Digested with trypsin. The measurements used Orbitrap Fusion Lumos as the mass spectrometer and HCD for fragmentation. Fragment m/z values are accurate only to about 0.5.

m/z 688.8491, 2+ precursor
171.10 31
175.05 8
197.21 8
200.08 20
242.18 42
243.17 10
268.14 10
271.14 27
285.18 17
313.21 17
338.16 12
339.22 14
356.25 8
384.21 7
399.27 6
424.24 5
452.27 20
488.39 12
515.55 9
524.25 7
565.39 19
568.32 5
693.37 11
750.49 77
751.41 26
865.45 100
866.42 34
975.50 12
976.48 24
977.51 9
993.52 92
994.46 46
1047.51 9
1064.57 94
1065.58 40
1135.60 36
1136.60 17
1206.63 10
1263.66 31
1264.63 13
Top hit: IGAAAQDGQLNYR
Reliability: firm, 99%
Alternatives: none in contention
Formula: C58H93N19O20
Calculated mass: 1375.6844 Da
Backbone bonds with an ion: 12 of 12
Measured neutral mass: 1375.684 Da
Order not shown by the fragments: none
Explained peaks:
mz,ion
171.10,b2
175.05,y1
242.18,b3
285.18,a4
313.21,b4
338.16,y2
356.25,a5
384.21,b5
424.24,y7-H2O²⁺
452.27,y3
488.39,y8-H2O²⁺
565.39,y4
568.32,y10²⁺
693.37,y5
750.49,y6
751.41,y6 isotope
865.45,y7
866.42,y7 isotope
975.50,y8-H2O
976.48,y8-NH3
977.51,y8-NH3 isotope
993.52,y8
994.46,y8 isotope
1047.51,y9-NH3
1064.57,y9
1065.58,y9 isotope
1135.60,y10
1136.60,y10 isotope
1206.63,y11
1263.66,y12
1264.63,y12 isotope